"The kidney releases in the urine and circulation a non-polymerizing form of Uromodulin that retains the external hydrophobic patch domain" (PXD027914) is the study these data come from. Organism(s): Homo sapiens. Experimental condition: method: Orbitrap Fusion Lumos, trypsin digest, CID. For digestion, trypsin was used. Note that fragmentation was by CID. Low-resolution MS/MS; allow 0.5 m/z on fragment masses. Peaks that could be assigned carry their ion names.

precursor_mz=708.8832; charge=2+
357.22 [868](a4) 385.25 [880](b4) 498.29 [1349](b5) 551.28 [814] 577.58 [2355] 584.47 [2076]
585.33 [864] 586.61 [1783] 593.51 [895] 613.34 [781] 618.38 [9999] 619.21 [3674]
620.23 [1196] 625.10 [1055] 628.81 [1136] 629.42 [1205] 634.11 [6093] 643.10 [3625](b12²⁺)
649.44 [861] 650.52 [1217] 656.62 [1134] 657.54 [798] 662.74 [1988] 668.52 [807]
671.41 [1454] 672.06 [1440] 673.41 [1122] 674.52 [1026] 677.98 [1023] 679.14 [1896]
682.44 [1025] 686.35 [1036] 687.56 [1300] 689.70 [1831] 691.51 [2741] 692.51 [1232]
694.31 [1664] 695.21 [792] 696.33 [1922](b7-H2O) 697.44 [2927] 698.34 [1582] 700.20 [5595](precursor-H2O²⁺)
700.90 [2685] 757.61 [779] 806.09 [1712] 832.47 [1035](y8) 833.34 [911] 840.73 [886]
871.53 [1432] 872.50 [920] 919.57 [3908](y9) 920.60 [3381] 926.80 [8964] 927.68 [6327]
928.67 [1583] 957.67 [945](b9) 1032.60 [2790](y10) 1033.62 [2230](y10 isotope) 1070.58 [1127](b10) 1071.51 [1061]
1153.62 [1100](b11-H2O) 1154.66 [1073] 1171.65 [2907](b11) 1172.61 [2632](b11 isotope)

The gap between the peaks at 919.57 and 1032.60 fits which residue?
A difference of 113.03 is observed; it matches leucine or isoleucine (L/I), residue mass 113.08.

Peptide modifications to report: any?
Negative.

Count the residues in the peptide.
Its length is 14 residues.

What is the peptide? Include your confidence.
VDGILSEDKLTIGG
Confidence: firm

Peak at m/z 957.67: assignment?
m/z 957.67 is b9: the first 9 residues (VDGILSEDK), charge 1+.

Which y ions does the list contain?
y8, y9 and y10.

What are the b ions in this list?
b4, b5, b9, b10, b11 and b12.

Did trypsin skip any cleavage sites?
Cleavage did not occur after K9; the total is 1.